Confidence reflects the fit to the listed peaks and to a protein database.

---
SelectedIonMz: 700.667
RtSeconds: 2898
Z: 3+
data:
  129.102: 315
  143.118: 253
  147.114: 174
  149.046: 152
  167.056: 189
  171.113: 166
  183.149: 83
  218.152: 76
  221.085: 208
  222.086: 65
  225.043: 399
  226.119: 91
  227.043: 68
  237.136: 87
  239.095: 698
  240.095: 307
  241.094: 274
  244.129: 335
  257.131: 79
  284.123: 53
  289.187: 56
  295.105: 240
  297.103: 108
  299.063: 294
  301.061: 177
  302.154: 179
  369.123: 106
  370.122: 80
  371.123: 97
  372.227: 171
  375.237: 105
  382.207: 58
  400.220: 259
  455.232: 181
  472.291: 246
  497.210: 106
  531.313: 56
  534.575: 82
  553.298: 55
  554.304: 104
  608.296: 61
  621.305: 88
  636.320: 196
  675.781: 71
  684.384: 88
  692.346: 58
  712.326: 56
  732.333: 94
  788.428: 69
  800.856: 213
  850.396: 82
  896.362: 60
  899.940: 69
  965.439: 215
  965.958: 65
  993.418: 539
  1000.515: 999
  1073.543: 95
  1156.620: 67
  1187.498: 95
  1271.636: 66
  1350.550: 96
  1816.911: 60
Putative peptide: AVMVVHLYGHPC[Carbamidomethyl]DMDSIR, 99%
Mods: carbamidomethylation on C12
Formula: C90H142N26O26S3
Theoretical neutral mass: 2098.9751 Da
Bond coverage: 11 of 17
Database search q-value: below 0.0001
Organism: Brucella abortus
Measured neutral mass: 2098.979 Da
Residues the ladder does not order: A1-V2, G9-H10, C12-D13, M14-D15, S16-R18
Peak labels: 143.12 a2+ | 171.11 b2+ | 302.15 b3+ | 375.24 y3+ | 497.21 y8++ | 621.31 y5+ | 675.78 y11++ | 732.33 y12++ | 800.86 y13++ | 850.40 y14++ | 896.36 y7+ | 965.44 y16++ | 993.42 y8+ | 1187.50 y10+ | 1350.55 y11+

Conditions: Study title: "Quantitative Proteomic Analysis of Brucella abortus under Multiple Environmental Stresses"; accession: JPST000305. The origin of the sample is Brucella abortus. Sample conditions: strain: 104-M; material: cells. The peptides come from proteins digested with trypsin. Measured on Q Exactive.